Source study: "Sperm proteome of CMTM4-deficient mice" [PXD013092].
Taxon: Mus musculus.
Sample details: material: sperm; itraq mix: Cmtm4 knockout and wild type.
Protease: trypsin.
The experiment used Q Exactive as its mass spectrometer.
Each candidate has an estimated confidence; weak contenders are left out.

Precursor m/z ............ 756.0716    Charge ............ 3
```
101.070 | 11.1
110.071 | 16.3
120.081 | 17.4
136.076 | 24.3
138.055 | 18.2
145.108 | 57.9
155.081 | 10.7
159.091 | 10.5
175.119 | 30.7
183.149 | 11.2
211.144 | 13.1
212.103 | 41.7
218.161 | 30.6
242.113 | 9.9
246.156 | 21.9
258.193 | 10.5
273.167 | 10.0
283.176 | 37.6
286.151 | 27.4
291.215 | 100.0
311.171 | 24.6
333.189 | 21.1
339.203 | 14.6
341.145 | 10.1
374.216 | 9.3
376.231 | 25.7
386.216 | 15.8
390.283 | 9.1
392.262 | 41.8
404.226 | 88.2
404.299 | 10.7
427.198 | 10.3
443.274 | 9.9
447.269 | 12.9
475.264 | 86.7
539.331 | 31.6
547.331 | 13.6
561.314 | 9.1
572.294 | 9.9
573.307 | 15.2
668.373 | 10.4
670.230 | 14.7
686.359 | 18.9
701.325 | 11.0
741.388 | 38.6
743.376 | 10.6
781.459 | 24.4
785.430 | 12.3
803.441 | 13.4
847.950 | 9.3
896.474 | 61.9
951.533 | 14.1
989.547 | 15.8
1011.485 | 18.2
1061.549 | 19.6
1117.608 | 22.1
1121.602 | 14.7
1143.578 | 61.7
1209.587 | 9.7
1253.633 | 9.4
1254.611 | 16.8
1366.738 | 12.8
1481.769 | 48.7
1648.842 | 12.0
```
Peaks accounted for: y1 +K[+144.1021] at 291.215, y2 +T at 392.262, y3 +F at 539.331, y4 +E at 668.373, y5 +L at 781.459, y8 +PQD[+21.9819] at 1143.578, y8²⁺ at 572.294, y11 +PLQ at 1481.769, y11²⁺ at 741.388, y14²⁺ +GGV at 847.950, y15²⁺ +P at 896.474, b1 +[+144.1021]-T at 246.156, b2 +S at 333.189, b3 +A at 404.226, b4 +A at 475.264, b7 +PGG at 686.359, b8 +V at 785.430, y9-H2O at 1253.633, y9-NH3 at 1254.611, b3-H2O at 386.216, a1 at 218.161, a3 at 376.231, a4 at 447.269, PG internal at 155.081, PL-CO internal at 183.149, PL internal at 211.144, PGG internal at 212.103, PGGV internal at 311.171, PLQ internal at 339.203, PLQPQD[+21.9819] internal at 701.325, Imm-Q at 101.070, Imm-F at 120.081, whole tag at 145.108
Peptide call: [+144.1021]-TSAAPGGVPLQPQDLEFTK[+144.1021], carrying a sodium ion in place of a proton (+21.982 Da) at an undetermined site
Confidence: very likely
Protein match: Cytochrome b-c1 complex subunit 2, mitochondrial (Uqcrc2, Q9DB77)
Protein's organism: Mus musculus